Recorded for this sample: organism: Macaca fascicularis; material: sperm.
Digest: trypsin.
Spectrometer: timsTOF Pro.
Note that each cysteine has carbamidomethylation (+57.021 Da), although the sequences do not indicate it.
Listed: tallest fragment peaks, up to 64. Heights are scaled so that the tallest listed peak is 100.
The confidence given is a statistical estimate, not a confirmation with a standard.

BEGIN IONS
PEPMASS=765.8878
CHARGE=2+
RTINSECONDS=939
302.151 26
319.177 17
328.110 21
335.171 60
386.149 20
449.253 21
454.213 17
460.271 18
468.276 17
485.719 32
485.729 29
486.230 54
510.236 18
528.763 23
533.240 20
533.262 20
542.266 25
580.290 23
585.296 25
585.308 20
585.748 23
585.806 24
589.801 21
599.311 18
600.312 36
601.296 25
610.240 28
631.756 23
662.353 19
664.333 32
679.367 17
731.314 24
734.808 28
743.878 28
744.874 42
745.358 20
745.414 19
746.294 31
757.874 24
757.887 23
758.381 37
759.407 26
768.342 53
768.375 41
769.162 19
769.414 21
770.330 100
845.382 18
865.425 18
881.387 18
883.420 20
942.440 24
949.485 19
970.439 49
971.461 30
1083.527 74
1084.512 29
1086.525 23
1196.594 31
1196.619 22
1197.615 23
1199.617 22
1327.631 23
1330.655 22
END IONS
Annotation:
- b9, 1083.527
- y3, 335.171
- b8, 970.439
- y10-NH3++, 600.312
- b11++, 664.333
- b8++, 485.729
- internal LMG, 302.151
- b9++, 542.266
- b11, 1327.631
- b10 isotope, 1197.615
- y11, 1330.655
- b10, 1196.619
- y10-NH3, 1199.617
- b10-H2O++, 589.801
- b5, 585.308
- internal PCQ, 386.149
- b9-H2O++, 533.262
Candidates, best first:
1. TVNNRPCQILMGK	99%
Modified residues: only the fixed ones
Chemical formula: C63H111N21O19S2
Calculated mass: 1529.7807 Da
Error: -12.8 ppm
Share of listed intensity explained: 29%
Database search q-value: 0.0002